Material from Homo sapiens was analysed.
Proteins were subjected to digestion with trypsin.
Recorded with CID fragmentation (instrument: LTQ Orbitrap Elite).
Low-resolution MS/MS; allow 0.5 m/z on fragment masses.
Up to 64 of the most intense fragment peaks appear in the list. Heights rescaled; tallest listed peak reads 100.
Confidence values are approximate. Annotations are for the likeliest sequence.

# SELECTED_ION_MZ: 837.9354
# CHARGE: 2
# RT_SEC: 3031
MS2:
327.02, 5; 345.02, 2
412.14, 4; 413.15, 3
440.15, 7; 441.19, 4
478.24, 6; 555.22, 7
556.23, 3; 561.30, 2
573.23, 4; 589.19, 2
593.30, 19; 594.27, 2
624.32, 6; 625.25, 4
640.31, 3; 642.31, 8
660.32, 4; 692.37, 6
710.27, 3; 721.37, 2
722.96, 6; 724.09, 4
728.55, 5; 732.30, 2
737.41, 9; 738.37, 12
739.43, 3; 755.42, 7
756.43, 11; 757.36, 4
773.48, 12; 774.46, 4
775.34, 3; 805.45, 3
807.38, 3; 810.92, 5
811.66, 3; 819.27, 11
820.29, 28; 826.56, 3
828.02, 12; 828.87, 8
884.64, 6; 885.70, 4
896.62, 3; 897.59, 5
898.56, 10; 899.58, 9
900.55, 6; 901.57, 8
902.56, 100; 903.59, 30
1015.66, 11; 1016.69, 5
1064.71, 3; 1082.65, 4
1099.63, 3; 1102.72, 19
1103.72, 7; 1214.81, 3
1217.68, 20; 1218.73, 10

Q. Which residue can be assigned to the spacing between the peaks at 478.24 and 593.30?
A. The step is 115.06; aspartate (D) has residue mass 115.03 and matches it.

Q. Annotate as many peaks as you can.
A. {"478.24": "y4", "593.30": "y5 +D", "692.37": "y6 +V", "805.45": "y7 +L", "902.56": "y8 +P", "1015.66": "y9 +L", "1102.72": "y10 +S", "1217.68": "y11 +D", "722.96": "y13²⁺ +NL", "573.23": "b5", "660.32": "b6 +S", "1082.65": "b10", "884.64": "y8-H2O", "555.22": "b5-H2O", "642.31": "b6-H2O", "755.42": "b7-H2O", "756.43": "b7-NH3", "1064.71": "b10-H2O", "773.48": "b7 or y14²⁺", "594.27": "y5 isotope", "757.36": "b7-NH3 isotope", "885.70": "y8-H2O isotope", "903.59": "y8 isotope", "1016.69": "y9 isotope", "1103.72": "y10 isotope", "1218.73": "y11 isotope"}

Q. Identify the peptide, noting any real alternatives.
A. ETNLDSLPLVDTHSK[Label:13C(6)] [99%]

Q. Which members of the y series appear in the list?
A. y4, y5, y6, y7, y8, y9, y10, y11 and y13.

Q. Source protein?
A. Vimentin (VIM, P08670), residues 425 to 439.

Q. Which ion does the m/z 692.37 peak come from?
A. The peak at m/z 692.37 is assigned to y6, which represents the last 6 residues (VDTHSK), charge 1+.